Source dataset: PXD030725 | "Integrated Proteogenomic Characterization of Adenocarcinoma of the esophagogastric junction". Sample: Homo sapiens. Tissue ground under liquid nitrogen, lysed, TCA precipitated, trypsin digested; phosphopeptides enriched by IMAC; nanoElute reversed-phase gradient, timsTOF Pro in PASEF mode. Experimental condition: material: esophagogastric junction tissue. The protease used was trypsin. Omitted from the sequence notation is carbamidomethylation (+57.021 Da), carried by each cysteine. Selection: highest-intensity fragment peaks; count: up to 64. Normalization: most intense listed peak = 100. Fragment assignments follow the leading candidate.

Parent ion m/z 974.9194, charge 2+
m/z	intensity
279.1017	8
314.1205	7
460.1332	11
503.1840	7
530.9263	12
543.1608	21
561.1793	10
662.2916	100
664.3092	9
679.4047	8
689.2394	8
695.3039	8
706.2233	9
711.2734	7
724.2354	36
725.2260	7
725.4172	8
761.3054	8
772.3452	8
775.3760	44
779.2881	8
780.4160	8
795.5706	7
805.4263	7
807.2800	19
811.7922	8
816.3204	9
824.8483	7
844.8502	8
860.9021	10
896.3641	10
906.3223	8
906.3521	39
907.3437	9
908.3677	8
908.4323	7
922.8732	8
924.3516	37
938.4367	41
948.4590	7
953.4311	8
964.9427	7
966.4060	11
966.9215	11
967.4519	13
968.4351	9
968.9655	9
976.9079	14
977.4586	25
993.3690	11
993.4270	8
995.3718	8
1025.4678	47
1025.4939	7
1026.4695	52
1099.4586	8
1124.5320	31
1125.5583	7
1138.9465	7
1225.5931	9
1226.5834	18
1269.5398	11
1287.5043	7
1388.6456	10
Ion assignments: 460.1332 is b(5), 543.1608 is b(6)-H2O, 561.1793 is b(6), 662.2916 is y(6), 706.2233 is b(7)-H2O, 724.2354 is b(7), 775.3760 is y(7), 807.2800 is b(8)-H2O, 896.3641 is a(9), 906.3521 is b(9)-H2O, 907.3437 is b(9)-NH3, 924.3516 is b(9), 938.4367 is y(8), 966.4060 is prec-NH3 2+, 993.3690 is b(10)-H2O, 1025.4678 is y(9), 1026.4695 is y(9) M+1, 1124.5320 is y(10), 1225.5931 is y(11), 1269.5398 is b(12)-H2O, 1388.6456 is y(12)
Shortlist: {"DN(deam)GDGTYTVSYLPDMSGR": 0.85, "anything else": 0.15}
Modified residues: deamidation on N2
Elemental formula: C81H121N21O33S
Calculated monoisotopic mass: 1947.8156 Da
Bond coverage: 8 of 17
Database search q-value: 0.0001
From protein: Filamin-C (FLNC, Q14315)
Neutral mass: 1947.824 Da
Order not shown by the fragments: D1-G5, P13-R18